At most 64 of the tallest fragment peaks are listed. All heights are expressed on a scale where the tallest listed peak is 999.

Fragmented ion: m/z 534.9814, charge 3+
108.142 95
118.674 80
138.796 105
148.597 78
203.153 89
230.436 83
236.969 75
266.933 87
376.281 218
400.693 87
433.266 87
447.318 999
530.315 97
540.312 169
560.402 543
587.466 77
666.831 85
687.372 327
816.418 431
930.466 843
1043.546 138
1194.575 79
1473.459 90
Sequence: [+229.1629]-FYFENLLAK[+229.1629]
Match confidence: secure
Modifications: a TMT 6/10/11-plex tag on the N-terminus and a TMT 6/10/11-plex tag on K9
Formula: C73[13C]8H121N13[15N]2O18
Calculated monoisotopic mass: 1601.9223 Da
Error: +0.0 ppm
Backbone bonds with an ion: 7 of 8
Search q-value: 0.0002
Taxon: Mus musculus
Residues whose order the peaks leave open: F1-Y2
Fragment annotation:
376.281: y1
447.318: y2
540.312: b2
560.402: y3
687.372: b3
816.418: b4
930.466: b5
1043.546: b6

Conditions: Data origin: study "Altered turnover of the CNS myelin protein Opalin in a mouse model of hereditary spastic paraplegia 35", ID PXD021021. Species of origin: Mus musculus. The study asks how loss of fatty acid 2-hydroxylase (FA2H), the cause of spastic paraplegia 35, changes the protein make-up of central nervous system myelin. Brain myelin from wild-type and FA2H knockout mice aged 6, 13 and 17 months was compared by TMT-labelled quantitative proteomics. Recorded for this sample: material: brain myelin; mixed conditions: wild type and FA2H knockout at 6, 13 and 17 months. Digestion protease: trypsin. Mass spectrometer: LTQ Orbitrap Velos. Note that fragments of known charge are reported as if singly charged.